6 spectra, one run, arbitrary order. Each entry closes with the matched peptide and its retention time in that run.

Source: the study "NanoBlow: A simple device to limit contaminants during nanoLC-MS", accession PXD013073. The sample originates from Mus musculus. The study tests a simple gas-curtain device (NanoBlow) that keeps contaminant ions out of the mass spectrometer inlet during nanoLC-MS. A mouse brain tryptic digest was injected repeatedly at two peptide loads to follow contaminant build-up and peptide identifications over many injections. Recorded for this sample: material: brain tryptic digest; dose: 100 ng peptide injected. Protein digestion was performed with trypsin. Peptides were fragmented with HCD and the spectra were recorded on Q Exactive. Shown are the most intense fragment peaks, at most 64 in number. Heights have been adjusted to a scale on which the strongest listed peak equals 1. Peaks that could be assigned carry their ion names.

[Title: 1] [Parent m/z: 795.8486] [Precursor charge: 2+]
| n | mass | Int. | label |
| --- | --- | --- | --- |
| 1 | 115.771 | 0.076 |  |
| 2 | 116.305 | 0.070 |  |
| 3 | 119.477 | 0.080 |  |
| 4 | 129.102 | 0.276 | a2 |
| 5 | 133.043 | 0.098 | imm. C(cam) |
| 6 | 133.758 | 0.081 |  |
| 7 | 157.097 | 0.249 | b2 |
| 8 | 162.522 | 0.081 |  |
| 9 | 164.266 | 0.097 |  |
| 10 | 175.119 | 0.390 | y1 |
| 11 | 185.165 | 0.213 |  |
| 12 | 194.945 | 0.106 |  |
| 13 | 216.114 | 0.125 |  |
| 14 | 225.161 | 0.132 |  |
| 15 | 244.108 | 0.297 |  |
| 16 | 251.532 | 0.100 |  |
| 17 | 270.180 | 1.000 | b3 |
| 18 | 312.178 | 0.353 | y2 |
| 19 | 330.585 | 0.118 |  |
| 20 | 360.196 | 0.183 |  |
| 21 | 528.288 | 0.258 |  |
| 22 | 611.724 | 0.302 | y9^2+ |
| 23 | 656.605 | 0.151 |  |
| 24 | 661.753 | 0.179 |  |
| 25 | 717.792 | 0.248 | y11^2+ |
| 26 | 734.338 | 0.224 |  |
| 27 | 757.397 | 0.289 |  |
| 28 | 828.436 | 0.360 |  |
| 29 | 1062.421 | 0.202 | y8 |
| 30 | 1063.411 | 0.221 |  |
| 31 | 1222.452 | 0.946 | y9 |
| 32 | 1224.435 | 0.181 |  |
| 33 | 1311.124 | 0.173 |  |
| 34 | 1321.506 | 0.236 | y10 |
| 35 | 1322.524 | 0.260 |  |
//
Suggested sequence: GVLVC(+57.02)DEC(+57.02)C(+57.02)SVHR [firm]
Retention time: 32.8 min

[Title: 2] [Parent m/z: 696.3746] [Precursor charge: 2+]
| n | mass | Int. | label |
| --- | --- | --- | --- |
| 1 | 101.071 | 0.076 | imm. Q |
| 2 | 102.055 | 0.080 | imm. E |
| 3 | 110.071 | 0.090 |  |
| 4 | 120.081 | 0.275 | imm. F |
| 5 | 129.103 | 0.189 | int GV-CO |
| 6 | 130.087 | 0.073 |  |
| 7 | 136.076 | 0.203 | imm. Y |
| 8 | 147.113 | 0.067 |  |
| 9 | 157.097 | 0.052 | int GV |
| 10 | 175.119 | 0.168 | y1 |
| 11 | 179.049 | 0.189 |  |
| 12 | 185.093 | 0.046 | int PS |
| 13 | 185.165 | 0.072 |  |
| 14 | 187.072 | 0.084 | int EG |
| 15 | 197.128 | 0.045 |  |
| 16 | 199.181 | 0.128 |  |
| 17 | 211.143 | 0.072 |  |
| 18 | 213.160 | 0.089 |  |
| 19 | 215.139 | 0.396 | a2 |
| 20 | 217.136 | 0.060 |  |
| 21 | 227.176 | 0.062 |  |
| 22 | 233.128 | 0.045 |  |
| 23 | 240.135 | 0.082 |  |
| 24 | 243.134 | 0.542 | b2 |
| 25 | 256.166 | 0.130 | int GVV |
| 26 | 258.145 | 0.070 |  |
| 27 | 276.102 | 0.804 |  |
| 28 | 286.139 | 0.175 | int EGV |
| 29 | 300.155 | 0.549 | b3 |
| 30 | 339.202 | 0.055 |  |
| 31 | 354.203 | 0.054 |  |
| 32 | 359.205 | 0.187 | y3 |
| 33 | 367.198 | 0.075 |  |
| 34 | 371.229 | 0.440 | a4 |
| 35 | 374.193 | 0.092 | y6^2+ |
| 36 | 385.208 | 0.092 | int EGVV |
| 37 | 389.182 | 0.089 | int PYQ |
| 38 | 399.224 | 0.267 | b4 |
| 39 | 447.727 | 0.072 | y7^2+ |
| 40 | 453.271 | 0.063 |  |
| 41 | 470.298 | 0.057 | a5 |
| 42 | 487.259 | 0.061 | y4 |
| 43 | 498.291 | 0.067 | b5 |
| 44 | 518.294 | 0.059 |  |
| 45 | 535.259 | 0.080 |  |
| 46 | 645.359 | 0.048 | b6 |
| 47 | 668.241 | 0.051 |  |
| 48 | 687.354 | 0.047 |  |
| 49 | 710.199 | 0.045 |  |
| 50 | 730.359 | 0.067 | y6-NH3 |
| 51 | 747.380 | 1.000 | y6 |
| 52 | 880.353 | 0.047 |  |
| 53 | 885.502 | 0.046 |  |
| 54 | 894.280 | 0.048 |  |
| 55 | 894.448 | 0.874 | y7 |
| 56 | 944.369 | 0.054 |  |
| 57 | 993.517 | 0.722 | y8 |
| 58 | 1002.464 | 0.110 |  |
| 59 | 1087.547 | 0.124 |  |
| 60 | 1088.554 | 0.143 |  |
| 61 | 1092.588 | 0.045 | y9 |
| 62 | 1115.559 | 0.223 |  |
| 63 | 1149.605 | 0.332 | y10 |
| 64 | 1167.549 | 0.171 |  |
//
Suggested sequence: LEGVVFPYQPSR [firm]
Retention time: 67.0 min

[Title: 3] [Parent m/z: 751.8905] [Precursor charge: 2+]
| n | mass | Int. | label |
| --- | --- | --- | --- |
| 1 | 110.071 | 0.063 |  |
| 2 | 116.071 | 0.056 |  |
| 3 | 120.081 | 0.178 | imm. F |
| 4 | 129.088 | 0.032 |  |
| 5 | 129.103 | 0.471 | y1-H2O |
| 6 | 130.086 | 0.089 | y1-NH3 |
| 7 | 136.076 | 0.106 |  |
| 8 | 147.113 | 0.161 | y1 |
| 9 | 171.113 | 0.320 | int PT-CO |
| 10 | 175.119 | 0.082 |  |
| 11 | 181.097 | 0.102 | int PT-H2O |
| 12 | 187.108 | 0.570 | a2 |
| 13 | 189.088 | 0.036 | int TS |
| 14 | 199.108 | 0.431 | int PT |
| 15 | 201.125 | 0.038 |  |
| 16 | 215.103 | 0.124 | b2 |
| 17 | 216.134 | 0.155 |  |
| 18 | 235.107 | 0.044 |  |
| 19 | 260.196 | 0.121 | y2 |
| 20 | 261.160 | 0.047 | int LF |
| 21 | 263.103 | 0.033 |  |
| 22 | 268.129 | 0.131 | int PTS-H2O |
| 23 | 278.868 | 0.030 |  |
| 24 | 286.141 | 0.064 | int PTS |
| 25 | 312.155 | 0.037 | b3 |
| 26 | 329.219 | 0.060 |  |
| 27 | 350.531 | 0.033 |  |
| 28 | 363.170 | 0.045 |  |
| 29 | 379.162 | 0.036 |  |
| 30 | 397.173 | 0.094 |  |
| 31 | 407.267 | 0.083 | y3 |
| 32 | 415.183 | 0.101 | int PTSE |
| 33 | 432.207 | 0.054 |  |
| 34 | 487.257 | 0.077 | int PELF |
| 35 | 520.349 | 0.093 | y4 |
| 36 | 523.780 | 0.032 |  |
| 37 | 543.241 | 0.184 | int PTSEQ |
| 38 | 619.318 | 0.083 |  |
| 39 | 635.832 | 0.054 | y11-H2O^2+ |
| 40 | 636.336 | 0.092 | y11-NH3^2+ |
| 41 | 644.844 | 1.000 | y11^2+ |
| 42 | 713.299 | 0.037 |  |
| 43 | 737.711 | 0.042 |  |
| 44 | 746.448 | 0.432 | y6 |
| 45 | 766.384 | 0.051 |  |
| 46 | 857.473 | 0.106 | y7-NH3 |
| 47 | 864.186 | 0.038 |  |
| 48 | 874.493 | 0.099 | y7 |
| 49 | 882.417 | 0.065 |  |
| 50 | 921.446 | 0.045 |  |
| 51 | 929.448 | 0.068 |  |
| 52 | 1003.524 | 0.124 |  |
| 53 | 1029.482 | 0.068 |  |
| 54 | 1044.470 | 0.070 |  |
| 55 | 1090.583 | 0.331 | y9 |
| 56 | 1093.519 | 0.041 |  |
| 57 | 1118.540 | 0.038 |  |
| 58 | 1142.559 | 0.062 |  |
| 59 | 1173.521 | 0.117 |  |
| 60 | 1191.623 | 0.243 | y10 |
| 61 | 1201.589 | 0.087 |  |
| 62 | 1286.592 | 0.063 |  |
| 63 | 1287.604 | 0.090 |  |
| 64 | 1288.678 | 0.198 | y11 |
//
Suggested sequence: DVPTSEQPELFLK [firm]
Retention time: 68.4 min

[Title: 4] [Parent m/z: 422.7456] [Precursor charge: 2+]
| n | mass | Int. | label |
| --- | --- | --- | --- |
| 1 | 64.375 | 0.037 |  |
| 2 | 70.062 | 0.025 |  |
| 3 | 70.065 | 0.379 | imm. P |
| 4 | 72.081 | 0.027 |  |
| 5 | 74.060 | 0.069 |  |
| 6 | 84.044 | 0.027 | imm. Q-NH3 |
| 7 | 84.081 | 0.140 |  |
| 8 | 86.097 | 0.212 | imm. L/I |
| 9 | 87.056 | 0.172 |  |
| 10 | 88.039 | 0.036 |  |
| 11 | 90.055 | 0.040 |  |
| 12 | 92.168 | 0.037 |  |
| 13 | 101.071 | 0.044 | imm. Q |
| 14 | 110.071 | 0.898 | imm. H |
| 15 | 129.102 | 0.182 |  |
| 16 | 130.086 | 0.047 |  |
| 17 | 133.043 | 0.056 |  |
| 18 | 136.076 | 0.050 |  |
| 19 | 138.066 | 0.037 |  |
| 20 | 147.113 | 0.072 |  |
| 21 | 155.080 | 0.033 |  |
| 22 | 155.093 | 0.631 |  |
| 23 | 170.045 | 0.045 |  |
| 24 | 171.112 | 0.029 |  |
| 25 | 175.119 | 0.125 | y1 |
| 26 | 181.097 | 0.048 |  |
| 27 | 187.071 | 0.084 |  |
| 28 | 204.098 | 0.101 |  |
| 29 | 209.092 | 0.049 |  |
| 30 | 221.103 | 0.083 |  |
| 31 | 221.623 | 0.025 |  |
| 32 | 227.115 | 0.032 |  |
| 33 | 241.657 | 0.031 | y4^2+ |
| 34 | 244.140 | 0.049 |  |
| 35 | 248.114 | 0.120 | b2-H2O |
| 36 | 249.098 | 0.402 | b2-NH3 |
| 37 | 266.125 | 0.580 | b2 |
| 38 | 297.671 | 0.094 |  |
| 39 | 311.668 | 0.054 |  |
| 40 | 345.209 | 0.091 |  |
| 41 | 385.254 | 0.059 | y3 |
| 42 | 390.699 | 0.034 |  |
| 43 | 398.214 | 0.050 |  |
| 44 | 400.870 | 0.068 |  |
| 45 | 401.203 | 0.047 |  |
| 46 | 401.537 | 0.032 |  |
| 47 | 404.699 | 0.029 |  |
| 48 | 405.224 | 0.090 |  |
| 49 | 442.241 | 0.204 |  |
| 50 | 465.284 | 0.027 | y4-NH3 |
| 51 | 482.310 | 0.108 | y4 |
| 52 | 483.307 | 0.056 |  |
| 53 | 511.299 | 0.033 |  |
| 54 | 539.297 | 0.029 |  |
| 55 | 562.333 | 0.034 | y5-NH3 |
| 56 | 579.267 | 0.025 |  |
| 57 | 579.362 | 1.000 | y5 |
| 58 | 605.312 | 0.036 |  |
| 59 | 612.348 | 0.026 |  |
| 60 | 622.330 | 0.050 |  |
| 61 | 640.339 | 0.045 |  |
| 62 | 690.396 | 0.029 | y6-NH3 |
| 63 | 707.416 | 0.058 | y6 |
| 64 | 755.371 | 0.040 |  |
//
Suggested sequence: HQPPPIR [firm]
Retention time: 13.5 min

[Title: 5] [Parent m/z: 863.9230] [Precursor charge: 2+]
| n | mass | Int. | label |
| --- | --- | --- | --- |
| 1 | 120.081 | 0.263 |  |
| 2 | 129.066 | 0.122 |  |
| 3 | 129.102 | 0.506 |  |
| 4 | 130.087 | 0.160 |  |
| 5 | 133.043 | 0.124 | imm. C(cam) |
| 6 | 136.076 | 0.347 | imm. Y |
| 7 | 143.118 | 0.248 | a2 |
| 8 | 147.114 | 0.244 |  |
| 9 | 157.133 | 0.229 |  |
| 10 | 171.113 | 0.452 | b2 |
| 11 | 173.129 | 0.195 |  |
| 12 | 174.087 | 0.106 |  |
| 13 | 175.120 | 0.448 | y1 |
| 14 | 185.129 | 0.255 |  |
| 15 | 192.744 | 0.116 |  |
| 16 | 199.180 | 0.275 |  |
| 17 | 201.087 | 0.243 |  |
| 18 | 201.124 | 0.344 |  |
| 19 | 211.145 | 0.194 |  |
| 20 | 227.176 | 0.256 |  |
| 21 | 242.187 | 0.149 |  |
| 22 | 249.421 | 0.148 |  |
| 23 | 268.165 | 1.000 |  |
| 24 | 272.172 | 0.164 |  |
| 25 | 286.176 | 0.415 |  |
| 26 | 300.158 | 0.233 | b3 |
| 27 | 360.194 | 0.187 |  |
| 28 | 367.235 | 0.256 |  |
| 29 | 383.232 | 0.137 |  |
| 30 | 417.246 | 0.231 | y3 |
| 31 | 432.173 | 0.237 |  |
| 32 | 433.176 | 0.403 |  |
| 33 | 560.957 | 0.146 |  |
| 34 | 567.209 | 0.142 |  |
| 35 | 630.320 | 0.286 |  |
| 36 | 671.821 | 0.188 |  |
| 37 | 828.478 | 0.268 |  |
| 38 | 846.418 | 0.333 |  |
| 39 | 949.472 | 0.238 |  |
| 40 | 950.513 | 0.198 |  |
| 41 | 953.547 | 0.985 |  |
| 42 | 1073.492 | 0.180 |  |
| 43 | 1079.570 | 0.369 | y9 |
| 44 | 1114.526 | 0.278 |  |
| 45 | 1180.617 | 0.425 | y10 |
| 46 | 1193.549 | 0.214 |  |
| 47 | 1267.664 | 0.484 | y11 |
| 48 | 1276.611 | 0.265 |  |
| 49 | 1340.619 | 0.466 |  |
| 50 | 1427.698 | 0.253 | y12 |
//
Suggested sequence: VAEC(+57.02)STGTLDYILER [firm]
Retention time: 70.2 min

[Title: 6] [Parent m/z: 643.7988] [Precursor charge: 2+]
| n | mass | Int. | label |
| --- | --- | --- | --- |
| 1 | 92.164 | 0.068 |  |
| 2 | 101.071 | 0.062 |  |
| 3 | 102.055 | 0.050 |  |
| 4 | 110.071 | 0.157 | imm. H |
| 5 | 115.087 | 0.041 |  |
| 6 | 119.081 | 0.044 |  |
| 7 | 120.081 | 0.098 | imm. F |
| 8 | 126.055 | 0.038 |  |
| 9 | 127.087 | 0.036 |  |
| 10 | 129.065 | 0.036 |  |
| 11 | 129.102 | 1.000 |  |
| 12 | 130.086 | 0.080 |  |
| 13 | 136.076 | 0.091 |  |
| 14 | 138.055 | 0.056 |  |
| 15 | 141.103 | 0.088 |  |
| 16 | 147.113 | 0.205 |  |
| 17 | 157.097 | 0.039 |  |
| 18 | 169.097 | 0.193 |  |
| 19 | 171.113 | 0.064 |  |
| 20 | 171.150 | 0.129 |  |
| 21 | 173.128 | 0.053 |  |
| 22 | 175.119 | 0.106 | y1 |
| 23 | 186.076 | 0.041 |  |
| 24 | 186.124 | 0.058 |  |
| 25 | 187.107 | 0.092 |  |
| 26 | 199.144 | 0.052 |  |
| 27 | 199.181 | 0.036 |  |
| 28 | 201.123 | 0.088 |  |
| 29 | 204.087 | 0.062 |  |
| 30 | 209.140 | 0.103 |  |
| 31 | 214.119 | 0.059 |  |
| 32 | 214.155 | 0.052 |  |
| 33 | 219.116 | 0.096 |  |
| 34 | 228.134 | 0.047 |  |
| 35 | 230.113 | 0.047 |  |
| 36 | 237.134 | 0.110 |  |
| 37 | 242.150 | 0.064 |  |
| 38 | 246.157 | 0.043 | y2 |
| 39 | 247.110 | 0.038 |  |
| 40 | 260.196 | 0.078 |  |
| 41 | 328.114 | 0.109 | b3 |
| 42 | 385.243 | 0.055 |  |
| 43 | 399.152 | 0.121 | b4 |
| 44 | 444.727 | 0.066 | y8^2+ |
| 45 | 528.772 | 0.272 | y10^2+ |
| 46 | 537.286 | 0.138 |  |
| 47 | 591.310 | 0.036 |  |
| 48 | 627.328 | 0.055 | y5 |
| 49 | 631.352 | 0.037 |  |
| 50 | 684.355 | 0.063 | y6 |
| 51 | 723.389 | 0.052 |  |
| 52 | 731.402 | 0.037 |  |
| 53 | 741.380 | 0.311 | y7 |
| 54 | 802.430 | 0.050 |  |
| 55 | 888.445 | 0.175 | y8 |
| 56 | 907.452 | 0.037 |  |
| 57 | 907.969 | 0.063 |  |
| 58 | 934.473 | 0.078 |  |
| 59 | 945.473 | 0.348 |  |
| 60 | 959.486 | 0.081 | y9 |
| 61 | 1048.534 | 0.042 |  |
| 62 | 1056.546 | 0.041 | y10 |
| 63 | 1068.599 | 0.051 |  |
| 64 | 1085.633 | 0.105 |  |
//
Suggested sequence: DDPAFGGPFHAR [firm]
Retention time: 45.8 min